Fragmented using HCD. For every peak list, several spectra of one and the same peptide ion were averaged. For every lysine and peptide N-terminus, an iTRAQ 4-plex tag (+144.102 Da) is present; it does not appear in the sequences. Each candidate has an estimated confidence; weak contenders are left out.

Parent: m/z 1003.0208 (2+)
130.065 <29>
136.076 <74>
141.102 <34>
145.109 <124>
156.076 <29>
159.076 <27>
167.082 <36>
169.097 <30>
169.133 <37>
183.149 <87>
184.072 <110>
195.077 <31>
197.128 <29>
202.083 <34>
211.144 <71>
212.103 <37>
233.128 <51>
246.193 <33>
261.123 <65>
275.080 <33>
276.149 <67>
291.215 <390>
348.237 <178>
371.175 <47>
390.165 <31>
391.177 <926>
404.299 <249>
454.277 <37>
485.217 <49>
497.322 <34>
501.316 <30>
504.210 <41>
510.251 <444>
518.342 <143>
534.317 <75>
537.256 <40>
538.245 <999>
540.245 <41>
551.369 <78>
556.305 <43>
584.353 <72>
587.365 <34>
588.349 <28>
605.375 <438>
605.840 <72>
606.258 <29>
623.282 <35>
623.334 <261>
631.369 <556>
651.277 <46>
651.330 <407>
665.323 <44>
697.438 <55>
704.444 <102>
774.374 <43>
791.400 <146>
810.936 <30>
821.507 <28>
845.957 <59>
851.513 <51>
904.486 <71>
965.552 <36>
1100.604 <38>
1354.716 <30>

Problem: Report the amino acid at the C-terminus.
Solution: Residue: lysine (K).

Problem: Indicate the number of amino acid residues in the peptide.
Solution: Length: 14 residues.

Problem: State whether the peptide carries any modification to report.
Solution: No, nothing to report.

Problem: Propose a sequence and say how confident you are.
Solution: MDFIPYENFVSNLK, secure

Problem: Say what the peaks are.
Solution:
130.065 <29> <none>
136.076 <74> <Y immonium>
141.102 <34> <none>
145.109 <124> <intact tag>
156.076 <29> <none>
159.076 <27> <none>
167.082 <36> <none>
169.097 <30> <none>
169.133 <37> <none>
183.149 <87> <int(IP-CO)>
184.072 <110> <int(SN-H2O)>
195.077 <31> <none>
197.128 <29> <none>
202.083 <34> <int(SN)>
211.144 <71> <int(IP)>
212.103 <37> <none>
233.128 <51> <int(PY-CO)>
246.193 <33> <none>
261.123 <65> <int(PY)>
275.080 <33> <none>
276.149 <67> <b1+>
291.215 <390> <y1+>
348.237 <178> <none>
371.175 <47> <none>
390.165 <31> <int(PYE)>
391.177 <926> <b2+>
404.299 <249> <y2+>
454.277 <37> <none>
485.217 <49> <none>
497.322 <34> <none>
501.316 <30> <y3-NH3+>
504.210 <41> <int(PYEN)>
510.251 <444> <a3+>
518.342 <143> <y3+>
534.317 <75> <none>
537.256 <40> <none>
538.245 <999> <b3+>
540.245 <41> <none>
551.369 <78> <none>
556.305 <43> <none>
584.353 <72> <none>
587.365 <34> <y4-H2O+>
588.349 <28> <y4-NH3+>
605.375 <438> <y4+>
605.840 <72> <none>
606.258 <29> <none>
623.282 <35> <none>
623.334 <261> <a4+>
631.369 <556> <none>
651.277 <46> <int(PYENF)>
651.330 <407> <b4+>
665.323 <44> <none>
697.438 <55> <none>
704.444 <102> <y5+>
774.374 <43> <none>
791.400 <146> <none>
810.936 <30> <none>
821.507 <28> <none>
845.957 <59> <none>
851.513 <51> <y6+>
904.486 <71> <none>
965.552 <36> <y7+>
1100.604 <38> <none>
1354.716 <30> <y10+>